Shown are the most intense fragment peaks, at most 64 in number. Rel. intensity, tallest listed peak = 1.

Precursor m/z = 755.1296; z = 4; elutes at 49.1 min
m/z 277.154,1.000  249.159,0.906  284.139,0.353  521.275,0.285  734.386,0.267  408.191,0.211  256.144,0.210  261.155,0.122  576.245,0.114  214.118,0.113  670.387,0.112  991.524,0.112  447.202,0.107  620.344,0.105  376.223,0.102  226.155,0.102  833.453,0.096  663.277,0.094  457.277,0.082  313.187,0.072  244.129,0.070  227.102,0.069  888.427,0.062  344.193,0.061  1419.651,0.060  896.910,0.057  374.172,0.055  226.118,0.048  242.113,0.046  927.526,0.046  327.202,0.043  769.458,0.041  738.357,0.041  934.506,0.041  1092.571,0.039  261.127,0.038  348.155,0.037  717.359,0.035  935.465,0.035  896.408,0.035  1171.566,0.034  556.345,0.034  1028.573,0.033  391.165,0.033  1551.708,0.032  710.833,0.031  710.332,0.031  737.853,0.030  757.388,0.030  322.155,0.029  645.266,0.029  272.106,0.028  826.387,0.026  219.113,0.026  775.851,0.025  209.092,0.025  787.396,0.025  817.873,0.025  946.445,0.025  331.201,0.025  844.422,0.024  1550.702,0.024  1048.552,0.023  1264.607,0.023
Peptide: LYVPWYESPKPEFTGMTGTVNVLM[Oxidation]NK
Reliability: probable, 90%
Close rivals: n/a
Molecular formula: C139H209N31O40S2; Error: +5.9 ppm; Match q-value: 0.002; Protein match: Uncharacterized protein (RIL182_01434, C7GGY8); Residues: 88-113; Protein's organism: Roseburia intestinalis; Order not fixed by the main ion series: L1-Y2, P4-M16, N25-K26
Peak labels: b2 277.154 | a2 249.159 | internal PW 284.139 | y4 521.275 | y6 734.386 | y3 408.191 | internal PW-CO 256.144 | y2 261.155 | internal PWYE 576.245 | internal VN 214.118 | y6-CH4SO 670.387 | y9 991.524 | internal PWY 447.202 | y5 620.344 | b3 376.223 | internal PK 226.155 | y7 833.453 | internal PWYES 663.277 | y4-CH4SO 457.277 | internal SPK 313.187 | y2-NH3 244.129 | internal PE 227.102 | y3-CH4SO 344.193 | internal PEF 374.172 | y9-CH4SO 927.526 | internal NVL 327.202 | y7-CH4SO 769.458 | y8 934.506 | y10 1092.571 | internal LM[Oxidation] 261.127 | y6-NH3 717.359 | y5-CH4SO 556.345 | y10-CH4SO 1028.573 | y3-NH3 391.165 | internal PE-H2O 209.092

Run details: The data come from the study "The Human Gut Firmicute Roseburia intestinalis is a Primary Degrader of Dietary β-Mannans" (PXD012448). The sample originates from Roseburia intestinalis L1-82. The sample: strain: L1-82; genome: PRJNA30005; medium: YCFA with 0.5% acetylated galactoglucomannan; time: mid-exponential phase. enzyme=trypsin. Measured on Q Exactive (HCD).